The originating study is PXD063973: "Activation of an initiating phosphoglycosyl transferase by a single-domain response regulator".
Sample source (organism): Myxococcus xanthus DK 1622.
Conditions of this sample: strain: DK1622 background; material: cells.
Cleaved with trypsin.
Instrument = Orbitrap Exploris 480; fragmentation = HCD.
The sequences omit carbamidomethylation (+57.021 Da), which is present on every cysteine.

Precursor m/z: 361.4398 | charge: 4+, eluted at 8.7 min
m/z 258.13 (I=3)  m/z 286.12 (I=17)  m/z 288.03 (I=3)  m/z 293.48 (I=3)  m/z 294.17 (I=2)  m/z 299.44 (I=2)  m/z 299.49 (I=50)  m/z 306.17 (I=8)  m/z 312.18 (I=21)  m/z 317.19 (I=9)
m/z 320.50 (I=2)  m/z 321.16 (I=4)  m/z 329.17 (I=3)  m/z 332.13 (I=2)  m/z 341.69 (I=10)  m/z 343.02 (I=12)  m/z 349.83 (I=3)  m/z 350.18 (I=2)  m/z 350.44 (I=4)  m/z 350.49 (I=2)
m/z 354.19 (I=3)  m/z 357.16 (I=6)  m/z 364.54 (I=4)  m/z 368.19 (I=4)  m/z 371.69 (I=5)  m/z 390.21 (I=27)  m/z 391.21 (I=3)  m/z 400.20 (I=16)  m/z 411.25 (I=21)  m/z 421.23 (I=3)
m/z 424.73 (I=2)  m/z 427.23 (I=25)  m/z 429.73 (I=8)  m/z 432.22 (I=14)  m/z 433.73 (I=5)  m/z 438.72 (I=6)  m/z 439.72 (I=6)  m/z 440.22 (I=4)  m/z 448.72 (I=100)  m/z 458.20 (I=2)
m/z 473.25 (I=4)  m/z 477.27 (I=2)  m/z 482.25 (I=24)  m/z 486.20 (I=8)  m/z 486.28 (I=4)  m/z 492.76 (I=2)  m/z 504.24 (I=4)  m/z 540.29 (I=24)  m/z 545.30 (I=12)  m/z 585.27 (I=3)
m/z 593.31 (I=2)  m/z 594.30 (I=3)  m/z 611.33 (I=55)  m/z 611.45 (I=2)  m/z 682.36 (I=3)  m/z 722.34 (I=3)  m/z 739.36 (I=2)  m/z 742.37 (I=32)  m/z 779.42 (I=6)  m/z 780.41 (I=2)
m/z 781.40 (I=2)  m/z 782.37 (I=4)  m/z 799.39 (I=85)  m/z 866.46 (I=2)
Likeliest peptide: YSTKPSPHLDAAR, 0.99
Chemical formula: C63H99N19O20
Precursor error: -0.9 ppm
From protein: Terpene synthase (MXAN_6247, Q1CYZ7)
Taxon: Myxococcus xanthus
Cleavage: one end was not made by the enzyme
Fragment ions:
317.19 → y3
341.69 → y6(2+)
364.54 → y10(3+)
390.21 → y7(2+)
424.73 → y8-18(2+)
427.23 → y12(3+)
432.22 → y4
433.73 → y8(2+)
473.25 → y9-18(2+)
482.25 → y9(2+)
545.30 → y5
682.36 → y6
779.42 → y7
866.46 → y8